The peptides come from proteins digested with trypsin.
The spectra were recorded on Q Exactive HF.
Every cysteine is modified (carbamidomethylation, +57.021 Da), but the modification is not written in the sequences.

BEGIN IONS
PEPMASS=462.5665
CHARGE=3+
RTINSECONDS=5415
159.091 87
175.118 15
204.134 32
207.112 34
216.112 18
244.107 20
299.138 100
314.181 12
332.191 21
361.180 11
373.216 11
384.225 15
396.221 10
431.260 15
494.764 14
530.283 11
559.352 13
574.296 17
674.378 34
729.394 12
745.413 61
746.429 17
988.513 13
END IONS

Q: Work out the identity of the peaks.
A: 204.134 (y2 +GK), 332.191 (y3 +Q), 431.260 (y4 +V), 559.352 (y5 +K), 674.378 (y6 +D), 745.413 (y7 +A), 373.216 (y7 2+), 988.513 (y9 +GW), 494.764 (y9 2+), 530.283 (y10 2+ +A), 314.181 (y3-H2O), 299.138 (a2), 216.112 (int GW-CO), 244.107 (int GW), 159.091 (imm. W)

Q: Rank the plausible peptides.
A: YYAGWADKVQGK
Certainty: 99%